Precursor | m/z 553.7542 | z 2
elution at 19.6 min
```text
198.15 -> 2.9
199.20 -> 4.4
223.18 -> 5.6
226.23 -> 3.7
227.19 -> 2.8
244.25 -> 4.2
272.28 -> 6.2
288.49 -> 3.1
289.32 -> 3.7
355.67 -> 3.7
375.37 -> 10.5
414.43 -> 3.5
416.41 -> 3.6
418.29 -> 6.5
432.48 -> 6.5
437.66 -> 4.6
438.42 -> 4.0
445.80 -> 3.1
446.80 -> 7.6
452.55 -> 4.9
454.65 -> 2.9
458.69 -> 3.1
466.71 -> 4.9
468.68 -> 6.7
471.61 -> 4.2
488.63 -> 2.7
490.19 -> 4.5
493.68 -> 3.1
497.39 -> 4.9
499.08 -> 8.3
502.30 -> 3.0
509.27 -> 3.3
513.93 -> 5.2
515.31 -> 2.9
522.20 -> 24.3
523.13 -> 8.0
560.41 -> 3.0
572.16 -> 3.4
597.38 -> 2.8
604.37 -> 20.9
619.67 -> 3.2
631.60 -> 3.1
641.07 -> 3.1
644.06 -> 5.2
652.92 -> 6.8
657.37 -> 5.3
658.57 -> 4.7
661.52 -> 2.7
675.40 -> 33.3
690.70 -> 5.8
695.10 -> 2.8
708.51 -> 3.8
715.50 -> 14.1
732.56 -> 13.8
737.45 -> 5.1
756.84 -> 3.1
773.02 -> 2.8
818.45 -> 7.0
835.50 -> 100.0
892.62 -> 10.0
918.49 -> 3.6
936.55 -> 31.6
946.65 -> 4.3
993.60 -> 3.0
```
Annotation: 375.37 y3 +SLR, 675.40 y6 +QGD, 835.50 y7 +C[Carbamidomethyl], 936.55 y8 +T, 272.28 b2 +[Carbamidomethyl]-IT, 560.41 b4 +C[Carbamidomethyl]Q, 732.56 b6 +GD, 657.37 y6-H2O, 818.45 y7-NH3, 918.49 y8-H2O, 715.50 b6-NH3, 244.25 a2
Proposed peptide: [Carbamidomethyl]-ITC[Carbamidomethyl]QGDSLR
Confidence: favoured, 70%
Other possibilities: none found
Measured neutral mass: 1105.494 Da

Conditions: The sample was prepared from Homo sapiens. The sample: material: cerebrospinal fluid; clinical group: pneumococcal meningitis; time: hospital admission, before antibiotics. The peptides come from proteins digested with trypsin. Spectra were recorded on LTQ Orbitrap using CID fragmentation. MS2 resolution: low (0.5 m/z tolerance).